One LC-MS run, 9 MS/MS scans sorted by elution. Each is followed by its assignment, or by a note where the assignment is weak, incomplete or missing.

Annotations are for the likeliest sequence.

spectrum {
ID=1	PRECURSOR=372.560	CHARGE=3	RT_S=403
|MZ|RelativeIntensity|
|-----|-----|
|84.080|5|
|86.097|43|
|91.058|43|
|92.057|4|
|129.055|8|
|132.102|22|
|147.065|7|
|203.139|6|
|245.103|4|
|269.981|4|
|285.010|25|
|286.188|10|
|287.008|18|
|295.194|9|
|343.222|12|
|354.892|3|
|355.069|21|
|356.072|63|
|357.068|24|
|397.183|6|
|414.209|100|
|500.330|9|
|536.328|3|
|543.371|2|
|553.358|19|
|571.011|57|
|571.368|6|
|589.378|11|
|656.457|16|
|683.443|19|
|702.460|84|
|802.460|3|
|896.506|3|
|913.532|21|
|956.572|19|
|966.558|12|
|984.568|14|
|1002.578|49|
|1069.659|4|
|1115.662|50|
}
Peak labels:
- 132.102: y1
- 203.139: y2
- 702.460: y6
- 414.209: b4
- 913.532: b8
- 984.568: b9
- 343.222: y6-NH3 2+
- 397.183: b4-NH3
- 896.506: b8-NH3
- 966.558: b9-H2O
- 956.572: a9
- 1115.662: precursor
- 500.330: KRSK internal
- 84.080: K-NH3 immonium
- 86.097: L/I immonium
What it could be:
1. RAADKRSKAL | 85%
Calculated mass: 1114.6571 Da
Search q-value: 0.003
Source protein: ATP synthase F(0) complex subunit j, mitochondrial (ATP5MJ, P56378)

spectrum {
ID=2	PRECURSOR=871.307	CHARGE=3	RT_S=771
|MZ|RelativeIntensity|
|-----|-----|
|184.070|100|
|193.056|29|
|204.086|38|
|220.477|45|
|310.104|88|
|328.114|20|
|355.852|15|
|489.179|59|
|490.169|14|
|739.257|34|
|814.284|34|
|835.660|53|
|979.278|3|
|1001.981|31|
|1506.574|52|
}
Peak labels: -
What it could be: no confident match

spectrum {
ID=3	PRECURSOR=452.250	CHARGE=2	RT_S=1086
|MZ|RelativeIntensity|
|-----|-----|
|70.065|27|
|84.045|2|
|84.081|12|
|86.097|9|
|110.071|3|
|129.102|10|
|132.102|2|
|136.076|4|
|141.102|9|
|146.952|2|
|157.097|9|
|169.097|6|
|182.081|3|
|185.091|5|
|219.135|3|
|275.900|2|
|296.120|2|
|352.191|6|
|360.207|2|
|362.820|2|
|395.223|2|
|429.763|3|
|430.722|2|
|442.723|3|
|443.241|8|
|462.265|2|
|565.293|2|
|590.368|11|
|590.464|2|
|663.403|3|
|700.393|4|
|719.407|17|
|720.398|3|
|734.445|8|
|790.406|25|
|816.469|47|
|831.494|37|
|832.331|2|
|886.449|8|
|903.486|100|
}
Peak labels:
- 132.102: y1
- 219.135: y2
- 462.265: y4
- 590.368: y5
- 719.407: y6
- 360.207: y6 2+
- 816.469: y7
- 185.091: b2
- 296.120: b3-H2O
- 157.097: a2
- 443.241: precursor-H2O 2+
- 70.065: P immonium
- 84.045: E-H2O immonium
- 84.081: K-NH3 immonium
- 86.097: L/I immonium
What it could be:
1. SPEKRSSL | 98%
Calculated mass: 902.4821 Da
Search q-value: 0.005
Source protein: Microtubule-associated protein 2 (MAP2, P11137)

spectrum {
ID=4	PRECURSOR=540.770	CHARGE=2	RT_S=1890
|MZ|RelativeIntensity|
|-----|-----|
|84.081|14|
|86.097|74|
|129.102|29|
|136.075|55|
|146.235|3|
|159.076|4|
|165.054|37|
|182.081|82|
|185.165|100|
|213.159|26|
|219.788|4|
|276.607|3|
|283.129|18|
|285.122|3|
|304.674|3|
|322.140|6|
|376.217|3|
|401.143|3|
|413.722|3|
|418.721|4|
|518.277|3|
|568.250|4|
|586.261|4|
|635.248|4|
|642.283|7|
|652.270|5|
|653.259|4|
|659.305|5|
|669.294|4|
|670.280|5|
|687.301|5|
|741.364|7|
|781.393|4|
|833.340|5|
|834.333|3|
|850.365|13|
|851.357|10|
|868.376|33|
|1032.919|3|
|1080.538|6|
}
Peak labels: -
What it could be: unassigned

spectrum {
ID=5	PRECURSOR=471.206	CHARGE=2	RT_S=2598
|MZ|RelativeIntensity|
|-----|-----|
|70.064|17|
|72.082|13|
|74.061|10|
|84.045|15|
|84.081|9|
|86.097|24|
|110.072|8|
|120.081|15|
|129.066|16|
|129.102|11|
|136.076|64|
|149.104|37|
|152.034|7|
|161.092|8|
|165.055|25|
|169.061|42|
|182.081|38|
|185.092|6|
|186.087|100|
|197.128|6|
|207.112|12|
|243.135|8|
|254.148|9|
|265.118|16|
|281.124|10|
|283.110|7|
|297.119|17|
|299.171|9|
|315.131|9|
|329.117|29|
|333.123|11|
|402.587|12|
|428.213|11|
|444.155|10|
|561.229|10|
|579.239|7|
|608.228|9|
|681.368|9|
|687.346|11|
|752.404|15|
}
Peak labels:
- 182.081: y1
- 329.117: y2
- 186.087: b2
- 299.171: b3
- 428.213: b4
- 265.118: y2-CH4SO
- 579.239: y5-CH4SO
- 169.061: b2-NH3
- 243.135: IE internal
- 297.119: EGQ-H2O internal
- 315.131: EGQ internal
- 333.123: GQM(+15.99) internal
- 84.045: E-H2O immonium
- 86.097: L/I immonium
- 136.076: Y immonium
What it could be:
1. GQIEGQM(+15.99)Y | 90%
Calculated mass: 940.3960 Da
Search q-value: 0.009
Source protein: Protein TFG (TFG, Q92734)

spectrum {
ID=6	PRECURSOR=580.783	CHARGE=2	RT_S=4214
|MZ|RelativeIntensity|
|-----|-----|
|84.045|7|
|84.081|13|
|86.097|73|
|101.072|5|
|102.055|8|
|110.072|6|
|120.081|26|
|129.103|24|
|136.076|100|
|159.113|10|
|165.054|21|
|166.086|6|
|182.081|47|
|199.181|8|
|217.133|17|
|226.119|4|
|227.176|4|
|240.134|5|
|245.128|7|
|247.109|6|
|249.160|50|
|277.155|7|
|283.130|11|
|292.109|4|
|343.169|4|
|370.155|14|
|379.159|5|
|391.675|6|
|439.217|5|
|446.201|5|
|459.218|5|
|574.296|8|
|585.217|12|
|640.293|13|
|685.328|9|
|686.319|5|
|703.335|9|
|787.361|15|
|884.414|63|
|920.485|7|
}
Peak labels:
- 182.081: y1
- 439.217: y3
- 640.293: y5
- 787.361: y6
- 884.414: y7
- 277.155: b2
- 249.160: a2
- 217.133: PF-CO internal
- 245.128: PF internal
- 446.201: PFSN internal
- 459.218: SNKE internal
- 574.296: PFSNK internal
- 84.045: E-H2O immonium
- 84.081: K-NH3 immonium
- 86.097: L/I immonium
- 102.055: E immonium
- 120.081: F immonium
- 136.076: Y immonium
What it could be:
1. YLPFSNKEY | 90%
Calculated mass: 1159.5550 Da
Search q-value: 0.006
Source protein: Nuclear pore complex protein Nup205 (NUP205, Q92621)

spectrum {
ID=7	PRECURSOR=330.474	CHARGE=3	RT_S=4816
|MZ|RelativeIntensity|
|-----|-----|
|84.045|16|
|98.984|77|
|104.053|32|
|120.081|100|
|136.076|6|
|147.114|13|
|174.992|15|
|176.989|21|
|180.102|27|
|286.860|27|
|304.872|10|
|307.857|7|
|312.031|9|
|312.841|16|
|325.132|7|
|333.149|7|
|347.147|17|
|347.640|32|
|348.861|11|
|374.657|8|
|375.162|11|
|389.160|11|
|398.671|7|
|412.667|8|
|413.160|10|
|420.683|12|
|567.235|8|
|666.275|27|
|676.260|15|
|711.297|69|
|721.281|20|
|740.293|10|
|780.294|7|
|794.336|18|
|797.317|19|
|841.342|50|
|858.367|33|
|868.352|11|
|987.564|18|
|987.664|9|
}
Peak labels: -
What it could be: unknown

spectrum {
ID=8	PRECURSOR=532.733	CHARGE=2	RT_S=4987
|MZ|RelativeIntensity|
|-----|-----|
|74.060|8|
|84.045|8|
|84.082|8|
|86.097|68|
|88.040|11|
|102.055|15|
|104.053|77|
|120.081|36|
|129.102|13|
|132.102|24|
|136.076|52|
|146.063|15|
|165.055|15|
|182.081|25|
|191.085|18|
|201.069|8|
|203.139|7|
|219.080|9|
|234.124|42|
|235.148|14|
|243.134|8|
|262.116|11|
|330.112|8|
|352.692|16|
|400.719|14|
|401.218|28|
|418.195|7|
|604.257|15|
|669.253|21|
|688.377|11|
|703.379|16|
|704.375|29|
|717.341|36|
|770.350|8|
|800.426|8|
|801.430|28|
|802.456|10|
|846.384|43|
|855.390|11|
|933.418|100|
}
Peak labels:
- 132.102: y1
- 418.195: y4
- 604.257: y6
- 717.341: y7
- 846.384: y8
- 219.080: b2
- 201.069: b2-H2O
- 330.112: b3-H2O
- 191.085: a2
- 84.045: E-H2O immonium
- 86.097: L/I immonium
- 88.040: D immonium
- 102.055: E immonium
- 104.053: M immonium
What it could be:
1. SMELEGNDGL | 85%
Calculated mass: 1063.4492 Da
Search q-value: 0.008
Source protein: Rho GTPase-activating protein 35 (ARHGAP35, Q9NRY4)

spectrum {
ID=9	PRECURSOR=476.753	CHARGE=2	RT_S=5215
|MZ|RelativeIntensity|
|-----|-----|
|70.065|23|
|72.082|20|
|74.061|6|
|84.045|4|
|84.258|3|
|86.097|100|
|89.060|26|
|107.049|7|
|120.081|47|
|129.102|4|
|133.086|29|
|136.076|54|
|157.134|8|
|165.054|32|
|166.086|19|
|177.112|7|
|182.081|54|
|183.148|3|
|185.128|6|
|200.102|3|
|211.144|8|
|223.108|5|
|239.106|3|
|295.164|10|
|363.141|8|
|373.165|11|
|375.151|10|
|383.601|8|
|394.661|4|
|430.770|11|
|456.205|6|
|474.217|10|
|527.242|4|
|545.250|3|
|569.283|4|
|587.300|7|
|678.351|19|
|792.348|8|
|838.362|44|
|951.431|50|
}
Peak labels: -
What it could be: not identified

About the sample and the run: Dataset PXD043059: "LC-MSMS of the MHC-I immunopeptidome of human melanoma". Taxonomy: Homo sapiens. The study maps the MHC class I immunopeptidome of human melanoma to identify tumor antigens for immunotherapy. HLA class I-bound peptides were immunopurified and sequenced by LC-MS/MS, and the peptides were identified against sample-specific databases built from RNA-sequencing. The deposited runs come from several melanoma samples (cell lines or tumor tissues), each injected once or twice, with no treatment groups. Conditions of this sample: extract: MHC class I immunoprecipitated peptides. The workflow contained no protease digestion step. Mass spectrometer used: orbitrap.